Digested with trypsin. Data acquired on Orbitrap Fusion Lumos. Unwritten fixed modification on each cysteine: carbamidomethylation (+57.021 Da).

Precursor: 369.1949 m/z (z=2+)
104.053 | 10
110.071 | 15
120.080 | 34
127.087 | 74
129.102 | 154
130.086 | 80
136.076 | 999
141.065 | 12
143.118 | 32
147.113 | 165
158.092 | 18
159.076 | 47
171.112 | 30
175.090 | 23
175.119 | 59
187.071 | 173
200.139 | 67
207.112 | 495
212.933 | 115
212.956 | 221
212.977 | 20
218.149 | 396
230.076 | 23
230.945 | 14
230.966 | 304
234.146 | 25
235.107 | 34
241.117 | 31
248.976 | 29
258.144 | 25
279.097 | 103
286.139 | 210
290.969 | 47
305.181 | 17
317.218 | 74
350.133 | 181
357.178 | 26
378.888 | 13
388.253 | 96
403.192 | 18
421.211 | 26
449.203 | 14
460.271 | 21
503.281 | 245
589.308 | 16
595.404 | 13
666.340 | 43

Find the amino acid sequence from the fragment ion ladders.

Taking the precursor at m/z 369.1949 with its charge of 2+, we get a neutral mass of 736.375 Da.

Starting from water plus a proton (19.018), the y series reads from the C-terminus:
y1 147.113: +128.095 = K
y2 218.149: +71.036 = A
y3 317.218: +99.069 = V
y4 388.253: +71.035 = A
y5 503.281: +115.028 = D
y6 666.340: +163.059 = Y
Whole peptide (MH+) minus the last y ion: 71.04 = A

b ions read from the N-terminal end; the starting point is a proton (1.007):
b2 235.107: +234.100 = a gap consistent with A + Y, or F + S, or H + P
b3 350.133: +115.026 = D

The peptide AYDAVAK is the match, with a theoretical mass of 736.376 Da.

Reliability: firm, 99%
Peak annotations: 147.113 is y(1), 218.149 is y(2), 317.218 is y(3), 388.253 is y(4), 503.281 is y(5), 666.340 is y(6), 235.107 is b(2), 350.133 is b(3), 129.102 is y(1)-H2O, 130.086 is y(1)-NH3, 200.139 is y(2)-H2O, 207.112 is a(2), 143.118 is int. AV-CO, 159.076 is int. DA-CO, 171.112 is int. AV, 187.071 is int. DA, 279.097 is int. YD, 286.139 is int. DAV, 357.178 is int. DAVA, 449.203 is int. YDAV, 136.076 is imm(Y)